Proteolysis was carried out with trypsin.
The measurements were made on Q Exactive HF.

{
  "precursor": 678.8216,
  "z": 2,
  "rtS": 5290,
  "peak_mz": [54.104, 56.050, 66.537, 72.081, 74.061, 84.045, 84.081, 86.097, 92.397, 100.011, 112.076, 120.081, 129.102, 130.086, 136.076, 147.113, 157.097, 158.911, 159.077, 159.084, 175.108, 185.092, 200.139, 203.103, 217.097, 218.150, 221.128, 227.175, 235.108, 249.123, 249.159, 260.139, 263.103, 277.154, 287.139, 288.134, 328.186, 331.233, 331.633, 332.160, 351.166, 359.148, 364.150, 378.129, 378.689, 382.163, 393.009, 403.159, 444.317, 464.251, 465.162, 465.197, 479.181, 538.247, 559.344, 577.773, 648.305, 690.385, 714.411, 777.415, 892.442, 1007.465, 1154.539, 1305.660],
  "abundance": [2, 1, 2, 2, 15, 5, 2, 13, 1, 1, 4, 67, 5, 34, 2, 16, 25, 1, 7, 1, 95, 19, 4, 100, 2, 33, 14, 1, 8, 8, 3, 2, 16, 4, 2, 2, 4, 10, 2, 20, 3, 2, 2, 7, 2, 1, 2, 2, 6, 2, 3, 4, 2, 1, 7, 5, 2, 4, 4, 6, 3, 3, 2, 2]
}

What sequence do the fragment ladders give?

The precursor's neutral mass is 1355.629 Da, given m/z 678.8216 and charge 2+.

Stepping through the y ions from the C-terminus, beginning from water plus a proton (19.018):
y1 147.113: +128.095 = K
y2 218.150: +71.037 = A
y3 331.233: +113.083 = L/I
y4 444.317: +113.084 = L/I
y5 559.344: +115.027 = D
y6 690.385: +131.041 = M
y7 777.415: +87.030 = S
y8 892.442: +115.027 = D
y9 1007.465: +115.023 = D
y10 1154.539: +147.074 = F
Intact peptide (MH+) less the final y ion: 202.10 = a gap that may be A + M, or T + T (this step gives no order)

b ladder, read from the N-terminal end, beginning with a proton (1.007):
b2 203.103: +202.096 = a gap that may be A + M, or T + T (this step gives no order)
b4 465.197: +262.094 = a gap that may be D + F, or M + M (this step gives no order)

Result: (202.096 Da)FDDSMDLLAK, incomplete where a mass is shown. Leu and Ile weigh the same, so both are written L.

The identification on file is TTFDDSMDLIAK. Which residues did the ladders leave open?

- TT: calculated 202.095, observed 202.096
The whole peptide comes to 1355.628 Da, against 1355.629 measured.

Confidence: 0.99
Ions assigned: 147.113 (y1); 218.150 (y2); 331.233 (y3); 444.317 (y4); 559.344 (y5); 690.385 (y6); 777.415 (y7); 892.442 (y8); 1007.465 (y9); 1154.539 (y10); 577.773 (y10++); 203.103 (b2); 465.197 (b4); 129.102 (y1-H2O); 130.086 (y1-NH3); 200.139 (y2-H2O); 185.092 (b2-H2O); 332.160 (b3-H2O); 74.061 (a1); 175.108 (a2); 221.128 (internal TF-CO); 227.175 (internal LI); 235.108 (internal FD-CO); 249.123 (internal TF); 263.103 (internal FD); 364.150 (internal TFD); 378.129 (internal FDD); 465.162 (internal FDDS); 84.081 (imm. K-NH3); 86.097 (imm. L/I); 120.081 (imm. F)